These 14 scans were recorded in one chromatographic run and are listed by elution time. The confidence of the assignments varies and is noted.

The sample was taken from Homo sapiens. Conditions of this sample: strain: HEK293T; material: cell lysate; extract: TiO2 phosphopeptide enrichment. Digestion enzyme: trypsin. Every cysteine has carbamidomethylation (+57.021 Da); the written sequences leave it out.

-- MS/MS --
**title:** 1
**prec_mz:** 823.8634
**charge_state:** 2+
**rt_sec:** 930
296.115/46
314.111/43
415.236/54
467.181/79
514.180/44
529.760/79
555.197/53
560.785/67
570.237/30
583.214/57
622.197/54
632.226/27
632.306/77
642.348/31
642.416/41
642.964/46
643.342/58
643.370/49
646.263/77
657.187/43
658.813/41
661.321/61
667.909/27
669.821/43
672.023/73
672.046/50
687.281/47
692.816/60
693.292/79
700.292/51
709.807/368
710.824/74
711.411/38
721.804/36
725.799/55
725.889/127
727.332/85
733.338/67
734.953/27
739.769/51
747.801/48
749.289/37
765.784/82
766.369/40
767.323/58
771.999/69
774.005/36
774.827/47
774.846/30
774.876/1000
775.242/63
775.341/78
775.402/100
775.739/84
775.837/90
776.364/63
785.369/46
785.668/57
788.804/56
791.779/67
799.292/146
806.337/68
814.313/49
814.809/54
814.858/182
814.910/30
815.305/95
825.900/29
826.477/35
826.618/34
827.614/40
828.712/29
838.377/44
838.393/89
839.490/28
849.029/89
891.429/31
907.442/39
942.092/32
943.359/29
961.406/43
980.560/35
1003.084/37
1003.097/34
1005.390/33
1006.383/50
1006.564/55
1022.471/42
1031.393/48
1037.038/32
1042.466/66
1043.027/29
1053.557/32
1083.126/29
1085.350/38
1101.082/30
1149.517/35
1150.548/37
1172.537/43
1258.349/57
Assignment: IDGKLDS(ph)PSRS(ph)PSK
Est. probability: 45%
Lower-ranked matches: IDGKLDS(ph)PSRSPS(ph)K [45%]; IDGKLDS(ph)PS(ph)RSPSK [5%]
The site of the modification is ambiguous.
Taxon: Homo sapiens
Peak annotations for the leading candidate: 838.377 is y7, 1005.390 is y8, 709.807 is y12²⁺, 767.323 is y13²⁺, 642.348 is b6, 1149.517 is b10, 643.342 is y6-H3PO4, 632.306 is y11-H3PO4²⁺, 774.876 is parent-H3PO4²⁺, 814.858 is parent-H2O²⁺

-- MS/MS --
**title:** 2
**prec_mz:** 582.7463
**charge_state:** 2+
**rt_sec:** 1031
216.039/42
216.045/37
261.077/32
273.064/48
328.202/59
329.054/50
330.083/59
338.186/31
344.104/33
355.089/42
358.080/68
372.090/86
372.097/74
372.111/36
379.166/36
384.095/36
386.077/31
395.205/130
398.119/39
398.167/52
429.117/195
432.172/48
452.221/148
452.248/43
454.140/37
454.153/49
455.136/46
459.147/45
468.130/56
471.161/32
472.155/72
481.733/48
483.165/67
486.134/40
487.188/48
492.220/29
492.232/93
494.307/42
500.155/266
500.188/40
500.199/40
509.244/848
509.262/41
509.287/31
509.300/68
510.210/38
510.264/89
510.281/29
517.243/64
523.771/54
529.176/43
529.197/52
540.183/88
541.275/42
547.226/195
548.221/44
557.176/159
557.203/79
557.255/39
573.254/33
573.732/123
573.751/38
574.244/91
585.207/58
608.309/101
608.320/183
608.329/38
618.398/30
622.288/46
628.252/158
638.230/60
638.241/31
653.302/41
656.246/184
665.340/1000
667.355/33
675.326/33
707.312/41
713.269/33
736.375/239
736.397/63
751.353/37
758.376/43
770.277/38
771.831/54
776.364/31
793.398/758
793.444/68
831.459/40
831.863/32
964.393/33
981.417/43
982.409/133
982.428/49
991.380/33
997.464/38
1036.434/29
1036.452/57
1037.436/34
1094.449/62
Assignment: AGY(ph)GAGVGGGYR
Est. probability: 99%
Cleavages seen: 10 of 11
Taxon: Homo sapiens
Order not shown by the fragments: Y11-R12
Peak annotations: 338.186 is y2, 395.205 is y3, 452.221 is y4, 509.244 is y5, 608.320 is y6, 665.340 is y7, 736.375 is y8, 793.398 is y9, 1036.434 is y10, 547.226 is y11²⁺, 372.097 is b3, 429.117 is b4, 500.155 is b5, 557.176 is b6, 656.246 is b7, 713.269 is b8, 492.220 is y5-NH3, 776.364 is y9-NH3, 510.210 is y10-NH3²⁺, 638.230 is b7-H2O, 344.104 is a3, 628.252 is a7, 358.080 is internal GY(ph)G, 1037.436 is y10 isotope

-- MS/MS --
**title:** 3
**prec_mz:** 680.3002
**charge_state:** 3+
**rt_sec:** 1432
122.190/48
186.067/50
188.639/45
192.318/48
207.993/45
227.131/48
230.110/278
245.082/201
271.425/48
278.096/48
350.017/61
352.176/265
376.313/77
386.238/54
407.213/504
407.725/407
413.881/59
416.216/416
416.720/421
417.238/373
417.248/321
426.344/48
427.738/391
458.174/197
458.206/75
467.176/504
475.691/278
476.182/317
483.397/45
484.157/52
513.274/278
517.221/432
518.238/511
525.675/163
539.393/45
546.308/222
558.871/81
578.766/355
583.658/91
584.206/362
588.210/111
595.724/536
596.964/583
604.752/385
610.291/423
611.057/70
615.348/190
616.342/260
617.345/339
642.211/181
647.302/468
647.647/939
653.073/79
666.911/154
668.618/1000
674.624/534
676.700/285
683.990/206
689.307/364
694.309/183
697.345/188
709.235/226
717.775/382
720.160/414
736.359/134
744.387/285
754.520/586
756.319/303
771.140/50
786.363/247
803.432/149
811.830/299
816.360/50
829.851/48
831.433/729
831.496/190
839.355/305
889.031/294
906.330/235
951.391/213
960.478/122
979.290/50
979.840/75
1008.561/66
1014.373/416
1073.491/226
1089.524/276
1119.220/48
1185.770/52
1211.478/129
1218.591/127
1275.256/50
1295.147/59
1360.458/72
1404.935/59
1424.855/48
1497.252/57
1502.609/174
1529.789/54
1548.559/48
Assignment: EHY(ph)QALQEESQAQLER
Est. probability: 90%
Cleavages seen: 6 of 15
Taxon: Homo sapiens
Order not shown by the fragments: E1-A5, L6-Q7, S10-Q11, A12-Q13, L14-R16
Peak annotations: 417.248 is y3, 616.342 is y5, 831.433 is y7, 416.216 is y7²⁺, 960.478 is y8, 1089.524 is y9, 709.235 is b5, 475.691 is b7²⁺, 811.830 is b13²⁺, 407.213 is y7-H2O²⁺, 467.176 is b7-NH3²⁺, 595.724 is b9-H2O²⁺, 647.647 is parent-H3PO4³⁺, 674.624 is parent-NH3³⁺, 416.720 is y7²⁺ isotope

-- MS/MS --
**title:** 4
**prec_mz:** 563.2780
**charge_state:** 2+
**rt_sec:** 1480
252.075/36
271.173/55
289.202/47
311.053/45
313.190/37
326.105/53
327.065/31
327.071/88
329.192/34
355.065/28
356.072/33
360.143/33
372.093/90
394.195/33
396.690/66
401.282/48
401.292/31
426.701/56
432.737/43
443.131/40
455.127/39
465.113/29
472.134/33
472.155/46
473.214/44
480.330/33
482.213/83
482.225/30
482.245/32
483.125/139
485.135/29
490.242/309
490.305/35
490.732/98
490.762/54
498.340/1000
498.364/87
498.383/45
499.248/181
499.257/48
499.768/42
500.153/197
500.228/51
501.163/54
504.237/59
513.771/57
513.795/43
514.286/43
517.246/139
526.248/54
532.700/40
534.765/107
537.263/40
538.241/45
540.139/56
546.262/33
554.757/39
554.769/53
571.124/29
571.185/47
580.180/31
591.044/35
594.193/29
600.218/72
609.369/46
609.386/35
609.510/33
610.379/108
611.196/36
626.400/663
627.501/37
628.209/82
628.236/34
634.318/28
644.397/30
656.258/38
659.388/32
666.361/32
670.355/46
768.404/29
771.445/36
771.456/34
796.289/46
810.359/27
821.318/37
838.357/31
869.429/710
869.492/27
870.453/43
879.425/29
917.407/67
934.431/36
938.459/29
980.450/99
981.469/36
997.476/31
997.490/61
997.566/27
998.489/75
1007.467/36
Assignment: GAQY(ph)QPILR
Est. probability: 99%
Cleavages seen: 7 of 8
Taxon: Homo sapiens
Order not shown by the fragments: L8-R9
Peak annotations: 401.292 is y3, 498.340 is y4, 626.400 is y5, 869.429 is y6, 997.490 is y7, 499.248 is y7²⁺, 534.765 is y8²⁺, 500.153 is b4, 628.209 is b5, 838.357 is b7, 271.173 is y2-NH3, 480.330 is y4-H2O, 609.369 is y5-NH3, 426.701 is y6-NH3²⁺, 490.732 is y7-NH3²⁺, 526.248 is y8-NH3²⁺, 483.125 is b4-NH3, 821.318 is b7-NH3, 600.218 is a5, 810.359 is a7, 514.286 is parent-H3PO4²⁺, 554.769 is parent-NH3²⁺, 372.093 is internal QY(ph), 443.131 is internal AQY(ph), 998.489 is y7 isotope

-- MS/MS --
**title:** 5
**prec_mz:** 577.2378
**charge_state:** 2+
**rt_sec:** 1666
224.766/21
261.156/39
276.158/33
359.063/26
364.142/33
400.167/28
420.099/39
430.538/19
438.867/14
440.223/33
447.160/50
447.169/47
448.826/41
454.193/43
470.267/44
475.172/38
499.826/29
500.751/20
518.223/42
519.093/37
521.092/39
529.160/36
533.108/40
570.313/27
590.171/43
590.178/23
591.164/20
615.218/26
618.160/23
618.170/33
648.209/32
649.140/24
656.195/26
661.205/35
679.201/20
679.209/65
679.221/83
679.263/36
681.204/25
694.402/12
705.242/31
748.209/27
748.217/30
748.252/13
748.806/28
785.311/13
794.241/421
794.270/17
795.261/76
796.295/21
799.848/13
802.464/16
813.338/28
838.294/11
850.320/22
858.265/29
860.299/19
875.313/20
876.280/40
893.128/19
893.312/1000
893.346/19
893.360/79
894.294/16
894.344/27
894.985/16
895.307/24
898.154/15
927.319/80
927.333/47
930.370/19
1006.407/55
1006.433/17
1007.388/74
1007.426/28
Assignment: FIVDY(ph)CEK
Est. probability: 98%
Cleavages seen: 5 of 7
Taxon: Homo sapiens
Order not shown by the fragments: Y5-C6, E7-K8
Peak annotations: 276.158 is y2, 679.221 is y4, 794.241 is y5, 893.312 is y6, 447.160 is y6²⁺, 1006.407 is y7, 261.156 is b2, 661.205 is y4-H2O, 875.313 is y6-H2O, 876.280 is y6-NH3, 860.299 is b6-H2O, 359.063 is internal DY(ph), 519.093 is internal DY(ph)C, 533.108 is internal Y(ph)CE

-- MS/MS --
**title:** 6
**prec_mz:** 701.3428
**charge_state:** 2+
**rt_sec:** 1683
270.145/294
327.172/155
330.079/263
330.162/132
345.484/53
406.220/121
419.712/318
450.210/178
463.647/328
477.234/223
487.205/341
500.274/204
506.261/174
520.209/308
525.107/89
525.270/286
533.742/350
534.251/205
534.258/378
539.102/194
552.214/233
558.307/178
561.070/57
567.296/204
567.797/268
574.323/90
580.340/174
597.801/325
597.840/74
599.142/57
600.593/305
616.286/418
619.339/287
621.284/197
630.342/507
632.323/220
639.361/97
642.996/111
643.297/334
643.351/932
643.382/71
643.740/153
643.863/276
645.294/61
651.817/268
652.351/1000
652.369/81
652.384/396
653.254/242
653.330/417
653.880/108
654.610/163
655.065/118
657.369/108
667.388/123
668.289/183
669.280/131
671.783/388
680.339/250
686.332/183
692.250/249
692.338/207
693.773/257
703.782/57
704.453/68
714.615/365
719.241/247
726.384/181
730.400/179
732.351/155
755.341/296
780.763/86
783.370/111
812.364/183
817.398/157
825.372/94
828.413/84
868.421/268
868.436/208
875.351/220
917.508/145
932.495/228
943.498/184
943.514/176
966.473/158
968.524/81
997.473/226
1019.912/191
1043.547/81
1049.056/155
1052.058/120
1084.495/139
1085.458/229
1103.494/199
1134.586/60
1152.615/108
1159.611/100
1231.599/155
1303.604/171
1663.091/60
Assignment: VAFSEIT(ph)SPSKR
Est. probability: 60%
Lower-ranked matches: VAFSEITS(ph)PSKR [25%]; VAFSEITSPS(ph)KR [10%]
The site of the modification is ambiguous.
Taxon: Homo sapiens
Peak annotations for the leading candidate: 574.323 is y5, 755.341 is y6, 868.436 is y7, 997.473 is y8, 1084.495 is y9, 616.286 is y10²⁺, 651.817 is y11²⁺, 534.258 is b5, 657.369 is y6-H3PO4, 533.742 is y9-H2O²⁺, 534.251 is y9-NH3²⁺, 567.296 is y10-H3PO4²⁺, 643.297 is y11-NH3²⁺, 817.398 is b8-H3PO4, 506.261 is a5, 652.351 is parent-H3PO4²⁺, 692.338 is parent-H2O²⁺, 477.234 is internal FSEI, 567.797 is y10-H3PO4²⁺ isotope

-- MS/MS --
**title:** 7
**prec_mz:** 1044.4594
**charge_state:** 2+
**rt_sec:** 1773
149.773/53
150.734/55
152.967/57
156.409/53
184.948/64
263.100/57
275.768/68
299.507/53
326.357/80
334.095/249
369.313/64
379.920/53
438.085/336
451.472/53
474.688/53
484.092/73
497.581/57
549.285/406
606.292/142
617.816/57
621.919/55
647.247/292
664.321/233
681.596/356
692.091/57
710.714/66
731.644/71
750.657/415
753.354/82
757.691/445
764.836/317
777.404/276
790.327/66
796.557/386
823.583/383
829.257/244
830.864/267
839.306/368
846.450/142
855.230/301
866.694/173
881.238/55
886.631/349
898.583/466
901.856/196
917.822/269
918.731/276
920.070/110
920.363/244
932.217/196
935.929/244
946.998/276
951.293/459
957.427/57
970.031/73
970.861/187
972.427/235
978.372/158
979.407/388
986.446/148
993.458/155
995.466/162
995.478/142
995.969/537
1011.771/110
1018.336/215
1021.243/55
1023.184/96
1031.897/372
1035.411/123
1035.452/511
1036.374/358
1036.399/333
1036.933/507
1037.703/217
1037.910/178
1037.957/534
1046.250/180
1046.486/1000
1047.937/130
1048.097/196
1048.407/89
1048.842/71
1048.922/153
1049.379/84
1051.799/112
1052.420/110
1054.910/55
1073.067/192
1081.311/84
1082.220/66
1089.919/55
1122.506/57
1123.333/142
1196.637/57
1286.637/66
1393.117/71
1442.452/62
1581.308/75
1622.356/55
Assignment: S(ph)GRS(ph)PTGNTPPVIDSVSEK
Est. probability: 50%
Lower-ranked matches: S(ph)GRSPTGNT(ph)PPVIDSVSEK [20%]; S(ph)GRSPT(ph)GNTPPVIDSVSEK [10%]; SGRS(ph)PTGNT(ph)PPVIDSVSEK [5%]
The site of the modification is ambiguous.
Taxon: Homo sapiens
Peak annotations for the leading candidate: 549.285 is y5, 664.321 is y6, 777.404 is y7, 1018.336 is b9, 920.363 is b9-H3PO4, 647.247 is b12-H2O²⁺, 764.836 is b15-H3PO4²⁺, 995.466 is parent-H3PO4²⁺, 1035.452 is parent-H2O²⁺

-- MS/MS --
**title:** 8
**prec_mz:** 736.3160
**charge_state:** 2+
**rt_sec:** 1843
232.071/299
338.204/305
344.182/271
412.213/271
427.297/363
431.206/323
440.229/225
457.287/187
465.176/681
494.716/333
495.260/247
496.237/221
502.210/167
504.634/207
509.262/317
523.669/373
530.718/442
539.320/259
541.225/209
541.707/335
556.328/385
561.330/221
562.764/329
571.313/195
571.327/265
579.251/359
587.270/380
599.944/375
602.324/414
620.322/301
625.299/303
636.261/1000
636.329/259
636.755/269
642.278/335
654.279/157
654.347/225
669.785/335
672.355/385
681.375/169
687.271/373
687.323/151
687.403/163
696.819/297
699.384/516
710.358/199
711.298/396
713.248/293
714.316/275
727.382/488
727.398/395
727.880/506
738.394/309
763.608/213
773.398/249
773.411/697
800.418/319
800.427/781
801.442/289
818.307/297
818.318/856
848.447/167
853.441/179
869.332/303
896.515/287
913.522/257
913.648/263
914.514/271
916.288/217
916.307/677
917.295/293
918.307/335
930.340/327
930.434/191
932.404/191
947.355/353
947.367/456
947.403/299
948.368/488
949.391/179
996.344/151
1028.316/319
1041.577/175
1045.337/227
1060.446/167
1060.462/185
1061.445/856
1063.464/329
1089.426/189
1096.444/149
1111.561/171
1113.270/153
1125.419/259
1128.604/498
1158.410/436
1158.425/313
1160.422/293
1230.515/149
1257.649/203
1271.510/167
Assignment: SILLES(ph)DNEDEK
Est. probability: 90%
Cleavages seen: 4 of 11
Taxon: Homo sapiens
Order not shown by the fragments: S1-I2, S6-K12
Peak annotations: 916.288 is y7, 1045.337 is y8, 1158.425 is y9, 1271.510 is y10, 636.261 is y10²⁺, 427.297 is b4, 556.328 is b5, 502.210 is y4-H2O, 818.318 is y7-H3PO4, 947.355 is y8-H3PO4, 1028.316 is y8-NH3, 1060.446 is y9-H3PO4, 530.718 is y9-H3PO4²⁺, 587.270 is y10-H3PO4²⁺, 687.323 is parent-H3PO4²⁺

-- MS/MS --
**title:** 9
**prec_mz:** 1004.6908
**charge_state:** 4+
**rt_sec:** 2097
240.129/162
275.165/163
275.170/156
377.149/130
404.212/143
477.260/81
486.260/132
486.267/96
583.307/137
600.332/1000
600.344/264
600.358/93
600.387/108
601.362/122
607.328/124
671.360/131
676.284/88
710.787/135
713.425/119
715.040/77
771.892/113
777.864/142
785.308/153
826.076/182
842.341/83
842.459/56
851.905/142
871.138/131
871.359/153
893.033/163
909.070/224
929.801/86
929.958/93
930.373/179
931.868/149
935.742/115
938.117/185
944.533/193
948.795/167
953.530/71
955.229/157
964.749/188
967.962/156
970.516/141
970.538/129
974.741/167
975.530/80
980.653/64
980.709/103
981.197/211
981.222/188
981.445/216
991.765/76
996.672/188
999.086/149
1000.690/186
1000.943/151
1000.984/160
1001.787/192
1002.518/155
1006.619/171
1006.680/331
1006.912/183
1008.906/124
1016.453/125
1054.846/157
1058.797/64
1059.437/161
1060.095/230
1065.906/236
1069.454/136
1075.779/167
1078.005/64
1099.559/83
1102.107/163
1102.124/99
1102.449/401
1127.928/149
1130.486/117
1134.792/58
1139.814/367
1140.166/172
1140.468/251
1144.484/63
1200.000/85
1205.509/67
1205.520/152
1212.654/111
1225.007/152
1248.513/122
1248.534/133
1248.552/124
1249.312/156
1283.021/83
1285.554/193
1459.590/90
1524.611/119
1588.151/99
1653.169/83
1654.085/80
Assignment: LKNGFPHPEPDCNPSEAASEES(ph)NSEIEQEIPVEQK
Est. probability: 30%
Lower-ranked matches: LKNGFPHPEPDCNPSEAAS(ph)EESNSEIEQEIPVEQK [25%]; LKNGFPHPEPDCNPSEAASEESNS(ph)EIEQEIPVEQK [25%]; LKNGFPHPEPDCNPS(ph)EAASEESNSEIEQEIPVEQK [10%]
The site of the modification is ambiguous.
Taxon: Homo sapiens
Peak annotations for the leading candidate: 275.170 is y2, 404.212 is y3, 600.332 is y5, 713.425 is y6, 842.459 is y7, 970.516 is y8, 1099.559 is y9, 1212.654 is y10, 771.892 is y13²⁺, 981.445 is b18²⁺, 486.260 is y4-NH3, 583.307 is y5-NH3, 1002.518 is b9-H2O, 1016.453 is b19-NH3²⁺

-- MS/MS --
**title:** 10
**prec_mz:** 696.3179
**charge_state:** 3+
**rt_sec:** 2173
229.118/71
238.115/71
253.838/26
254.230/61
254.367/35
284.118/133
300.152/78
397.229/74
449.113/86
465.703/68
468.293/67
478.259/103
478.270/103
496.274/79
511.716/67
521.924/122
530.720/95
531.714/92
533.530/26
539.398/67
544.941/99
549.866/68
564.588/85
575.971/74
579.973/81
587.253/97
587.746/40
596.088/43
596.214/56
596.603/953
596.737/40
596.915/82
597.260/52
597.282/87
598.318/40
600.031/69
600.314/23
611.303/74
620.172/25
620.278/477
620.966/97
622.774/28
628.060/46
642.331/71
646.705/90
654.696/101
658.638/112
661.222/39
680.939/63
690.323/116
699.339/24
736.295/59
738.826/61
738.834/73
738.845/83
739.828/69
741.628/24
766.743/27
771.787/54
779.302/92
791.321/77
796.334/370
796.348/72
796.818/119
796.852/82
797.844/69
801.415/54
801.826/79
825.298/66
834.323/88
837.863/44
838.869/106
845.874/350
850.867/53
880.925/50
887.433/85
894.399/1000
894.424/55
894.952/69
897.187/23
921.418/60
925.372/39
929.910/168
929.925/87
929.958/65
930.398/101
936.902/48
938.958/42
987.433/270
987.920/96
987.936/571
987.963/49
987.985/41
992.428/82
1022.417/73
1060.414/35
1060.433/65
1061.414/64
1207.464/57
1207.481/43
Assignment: LDAPVDY(ph)FYRPETQHR
Est. probability: 60%
Lower-ranked matches: LDAPVDYFY(ph)RPETQHR [25%]
The site of the modification is ambiguous.
Taxon: Homo sapiens
Peak annotations for the leading candidate: 738.826 is y10²⁺, 796.334 is y11²⁺, 845.874 is y12²⁺, 894.399 is y13²⁺, 596.603 is y13³⁺, 929.910 is y14²⁺, 620.278 is y14³⁺, 987.433 is y15²⁺, 229.118 is b2, 300.152 is b3, 496.274 is b5, 611.303 is b6, 921.418 is y14-NH3²⁺, 478.270 is b5-H2O, 690.323 is parent-H2O³⁺, 987.936 is y15²⁺ isotope

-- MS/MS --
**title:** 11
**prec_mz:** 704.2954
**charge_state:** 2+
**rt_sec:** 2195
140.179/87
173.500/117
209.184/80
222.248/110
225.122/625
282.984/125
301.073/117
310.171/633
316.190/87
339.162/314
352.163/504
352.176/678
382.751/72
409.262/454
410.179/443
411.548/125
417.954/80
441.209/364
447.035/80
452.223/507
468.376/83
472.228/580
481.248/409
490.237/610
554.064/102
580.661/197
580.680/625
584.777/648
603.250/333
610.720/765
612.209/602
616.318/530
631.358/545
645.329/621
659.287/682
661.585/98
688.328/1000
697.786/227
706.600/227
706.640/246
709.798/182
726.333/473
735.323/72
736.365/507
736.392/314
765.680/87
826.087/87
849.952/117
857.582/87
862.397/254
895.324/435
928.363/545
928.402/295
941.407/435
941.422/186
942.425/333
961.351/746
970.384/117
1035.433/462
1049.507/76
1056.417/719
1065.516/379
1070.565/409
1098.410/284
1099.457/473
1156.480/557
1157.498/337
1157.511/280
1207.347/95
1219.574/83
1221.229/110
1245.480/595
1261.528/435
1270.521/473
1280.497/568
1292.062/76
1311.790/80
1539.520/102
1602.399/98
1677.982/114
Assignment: HDVGAY(ph)MLMYK
Est. probability: 90%
Cleavages seen: 5 of 10
Taxon: Homo sapiens
Order not shown by the fragments: D2-V3, G4-A5, Y6-L8, Y10-K11
Peak annotations: 310.171 is y2, 441.209 is y3, 928.363 is y6, 1056.417 is y8, 1270.521 is y10, 352.163 is b3, 1098.410 is b9

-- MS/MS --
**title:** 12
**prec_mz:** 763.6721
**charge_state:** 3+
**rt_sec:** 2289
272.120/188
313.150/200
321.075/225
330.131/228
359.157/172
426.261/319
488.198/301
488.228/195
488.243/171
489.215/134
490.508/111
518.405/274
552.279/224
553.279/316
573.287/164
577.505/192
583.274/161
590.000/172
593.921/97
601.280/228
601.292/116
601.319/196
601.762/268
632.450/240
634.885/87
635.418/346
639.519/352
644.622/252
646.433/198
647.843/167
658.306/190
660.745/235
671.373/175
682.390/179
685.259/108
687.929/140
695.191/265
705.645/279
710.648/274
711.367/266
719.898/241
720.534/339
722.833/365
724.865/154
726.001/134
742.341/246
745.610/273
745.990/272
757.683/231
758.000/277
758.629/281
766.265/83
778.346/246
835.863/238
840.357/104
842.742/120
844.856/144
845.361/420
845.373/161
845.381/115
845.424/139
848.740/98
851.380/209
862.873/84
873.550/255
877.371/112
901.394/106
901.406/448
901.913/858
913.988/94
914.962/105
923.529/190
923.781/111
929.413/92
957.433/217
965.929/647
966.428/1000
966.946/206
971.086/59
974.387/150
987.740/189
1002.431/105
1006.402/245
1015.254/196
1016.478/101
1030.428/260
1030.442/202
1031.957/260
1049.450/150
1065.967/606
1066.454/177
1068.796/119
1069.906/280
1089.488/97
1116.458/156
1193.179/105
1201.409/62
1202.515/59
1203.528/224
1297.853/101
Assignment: SAAEELDEEIPVSSHY(ph)FASK
Est. probability: 90%
Cleavages seen: 9 of 19
Taxon: Homo sapiens
Order not shown by the fragments: S1-A2, D7-E8, P11-V12, S13-K20
Peak annotations: 1006.402 is y8, 1202.515 is y10, 601.762 is y10²⁺, 658.306 is y11²⁺, 722.833 is y12²⁺, 844.856 is y14²⁺, 901.406 is y15²⁺, 965.929 is y16²⁺, 1030.442 is y17²⁺, 1065.967 is y18²⁺, 359.157 is b4, 488.198 is b5, 601.280 is b6, 845.361 is b8, 974.387 is b9, 778.346 is y13-H2O²⁺, 835.863 is y14-H2O²⁺, 583.274 is b6-H2O, 573.287 is a6, 758.000 is parent-NH3³⁺, 330.131 is internal AEE, 901.913 is y15²⁺ isotope, 966.428 is y16²⁺ isotope

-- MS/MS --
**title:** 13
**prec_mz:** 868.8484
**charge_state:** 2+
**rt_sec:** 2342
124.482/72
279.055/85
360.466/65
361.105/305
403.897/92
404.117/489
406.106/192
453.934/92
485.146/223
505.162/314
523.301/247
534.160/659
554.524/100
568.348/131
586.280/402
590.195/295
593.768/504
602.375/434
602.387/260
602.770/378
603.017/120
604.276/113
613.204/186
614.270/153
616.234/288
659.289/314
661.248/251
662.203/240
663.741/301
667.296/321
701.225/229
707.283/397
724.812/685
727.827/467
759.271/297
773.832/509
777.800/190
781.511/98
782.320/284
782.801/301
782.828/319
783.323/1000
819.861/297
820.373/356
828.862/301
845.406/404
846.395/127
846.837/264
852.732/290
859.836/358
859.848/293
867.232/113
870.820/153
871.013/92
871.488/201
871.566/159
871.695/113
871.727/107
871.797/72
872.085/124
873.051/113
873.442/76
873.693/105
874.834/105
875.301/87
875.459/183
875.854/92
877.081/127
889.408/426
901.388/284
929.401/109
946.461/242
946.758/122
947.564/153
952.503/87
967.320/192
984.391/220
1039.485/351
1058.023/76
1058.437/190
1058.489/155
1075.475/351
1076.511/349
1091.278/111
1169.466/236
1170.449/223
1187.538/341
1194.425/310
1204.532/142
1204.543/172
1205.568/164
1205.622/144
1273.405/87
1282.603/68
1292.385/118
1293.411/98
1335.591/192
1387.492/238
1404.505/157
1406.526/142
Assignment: (ac)-MDDEEETY(ph)RLWK
Est. probability: 99%
Cleavages seen: 9 of 11
Taxon: Homo sapiens
Order not shown by the fragments: R9-L10, W11-K12
Peak annotations: 602.375 is y4, 845.406 is y5, 946.461 is y6, 1204.543 is y8, 602.770 is y8²⁺, 667.296 is y9²⁺, 724.812 is y10²⁺, 782.320 is y11²⁺, 404.117 is b3, 662.203 is b5, 1404.505 is b10, 1058.489 is y7-NH3, 593.768 is y8-H2O²⁺, 1273.405 is b9-H2O, 1387.492 is b10-NH3, 819.861 is parent-H3PO4²⁺, 859.848 is parent-H2O²⁺, 614.270 is internal TY(ph)RL, 782.828 is y11²⁺ isotope

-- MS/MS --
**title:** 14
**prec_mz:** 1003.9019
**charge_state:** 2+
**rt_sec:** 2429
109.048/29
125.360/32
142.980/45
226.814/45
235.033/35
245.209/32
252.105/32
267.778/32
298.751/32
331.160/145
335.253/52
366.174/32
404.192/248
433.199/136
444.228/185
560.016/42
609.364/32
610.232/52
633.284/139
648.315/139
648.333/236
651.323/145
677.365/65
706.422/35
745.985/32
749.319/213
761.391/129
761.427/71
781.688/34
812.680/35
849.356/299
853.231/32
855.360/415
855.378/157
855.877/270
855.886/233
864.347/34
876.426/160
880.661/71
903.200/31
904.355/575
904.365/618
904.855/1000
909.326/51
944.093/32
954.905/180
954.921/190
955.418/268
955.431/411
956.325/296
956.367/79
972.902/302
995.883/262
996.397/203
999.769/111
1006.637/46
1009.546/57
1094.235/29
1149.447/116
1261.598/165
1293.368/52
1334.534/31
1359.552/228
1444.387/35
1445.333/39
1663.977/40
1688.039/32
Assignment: AQPFGFIDS(ph)DTDAEEER
Est. probability: 99%
Cleavages seen: 8 of 16
Taxon: Homo sapiens
Order not shown by the fragments: A1-Q2, P3-F4, G5-F6, S9-D10, T11-D12, A13-E14, E15-R17
Peak annotations: 433.199 is y3, 633.284 is y5, 849.356 is y7, 904.355 is y15²⁺, 444.228 is b4, 648.315 is b6, 761.391 is b7, 876.426 is b8, 855.360 is y15-H3PO4²⁺, 954.921 is parent-H3PO4²⁺, 904.855 is y15²⁺ isotope, 955.418 is parent-H3PO4²⁺ isotope, 955.431 is parent-H3PO4²⁺ isotope